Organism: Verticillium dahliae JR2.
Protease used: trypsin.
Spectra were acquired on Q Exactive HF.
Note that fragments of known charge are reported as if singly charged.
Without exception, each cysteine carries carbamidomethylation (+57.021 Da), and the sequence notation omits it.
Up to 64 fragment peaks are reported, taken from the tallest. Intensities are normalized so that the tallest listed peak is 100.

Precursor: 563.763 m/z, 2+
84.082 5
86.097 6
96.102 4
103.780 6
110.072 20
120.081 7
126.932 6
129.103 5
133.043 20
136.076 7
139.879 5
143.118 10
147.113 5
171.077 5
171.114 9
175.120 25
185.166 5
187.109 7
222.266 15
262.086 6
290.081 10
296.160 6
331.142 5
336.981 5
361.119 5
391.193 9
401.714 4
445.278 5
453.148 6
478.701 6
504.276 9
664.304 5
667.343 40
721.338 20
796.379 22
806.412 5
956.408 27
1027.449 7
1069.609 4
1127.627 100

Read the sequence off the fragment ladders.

The precursor's neutral mass is 1125.511 Da, given m/z 563.763 and charge 2+.

The y ladder begins at 19.018 (water plus a proton) and is read from the C-terminus:
y1 175.120: +156.102 = R
y3 391.193: +216.073 = maybe D + T, or E + S; order not shown
y4 504.276: +113.083 = L/I
y5 667.343: +163.067 = Y
y6 796.379: +129.036 = E
y7 956.408: +160.029 = C(+57.02)
y8 1027.449: +71.041 = A
From the final y ion to the whole peptide (MH+): 99.07 = V

b ions, from the N-terminus, starting at a proton (1.007):
b2 171.114: +170.107 = maybe A + V, or G + L/I; order not shown
b3 331.142: +160.028 = C(+57.02)

Putting the steps together: VACEYL[216.073]R. This is not a full sequence. L is written for L/I.

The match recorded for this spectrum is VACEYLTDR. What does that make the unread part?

The gap of 216.073 is TD, calculated 216.075.
The whole peptide comes to 1125.512 Da, against 1125.511 measured.

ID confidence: high
Identified fragments:
- imm(L/I), 86.097
- imm(C(cam)), 133.043
- imm(Y), 136.076
- a2+, 143.118
- b2+, 171.114
- y1+, 175.120
- b3+, 331.142
- ACE internal, 361.119
- y3+, 391.193
- y4+, 504.276
- y5+, 667.343
- y6+, 796.379
- y7+, 956.408
- y8+, 1027.449